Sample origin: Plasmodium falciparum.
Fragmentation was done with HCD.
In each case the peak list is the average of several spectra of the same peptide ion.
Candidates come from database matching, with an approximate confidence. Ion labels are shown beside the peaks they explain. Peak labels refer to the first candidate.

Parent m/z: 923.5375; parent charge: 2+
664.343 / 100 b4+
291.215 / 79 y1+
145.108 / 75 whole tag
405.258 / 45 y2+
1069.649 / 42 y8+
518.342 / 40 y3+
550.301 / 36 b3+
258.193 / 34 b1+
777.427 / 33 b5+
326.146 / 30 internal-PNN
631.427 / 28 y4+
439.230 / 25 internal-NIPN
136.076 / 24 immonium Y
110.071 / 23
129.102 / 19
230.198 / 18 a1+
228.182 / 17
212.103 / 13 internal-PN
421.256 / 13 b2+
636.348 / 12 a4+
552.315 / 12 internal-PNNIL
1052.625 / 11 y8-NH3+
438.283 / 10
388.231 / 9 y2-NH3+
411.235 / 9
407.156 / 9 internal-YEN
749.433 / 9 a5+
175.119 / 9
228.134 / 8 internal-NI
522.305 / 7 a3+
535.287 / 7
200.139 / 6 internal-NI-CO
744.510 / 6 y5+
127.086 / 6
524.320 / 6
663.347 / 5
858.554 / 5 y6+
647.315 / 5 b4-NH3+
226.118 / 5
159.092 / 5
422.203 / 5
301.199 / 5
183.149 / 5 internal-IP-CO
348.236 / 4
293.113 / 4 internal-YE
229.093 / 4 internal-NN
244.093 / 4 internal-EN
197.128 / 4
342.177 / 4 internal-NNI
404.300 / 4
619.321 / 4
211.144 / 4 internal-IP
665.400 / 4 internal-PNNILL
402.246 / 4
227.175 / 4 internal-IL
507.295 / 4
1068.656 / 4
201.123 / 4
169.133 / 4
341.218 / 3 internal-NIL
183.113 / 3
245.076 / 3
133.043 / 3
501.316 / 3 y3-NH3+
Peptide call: [iTRAQ4plex]-IYENIPNNILLNK[iTRAQ4plex], 99%
Modifications: an iTRAQ 4-plex tag on the N-terminus and an iTRAQ 4-plex tag on K13
Calculated monoisotopic mass: 1845.0604 Da
Explained intensity: 82%
Backbone bonds with an ion: 11 of 12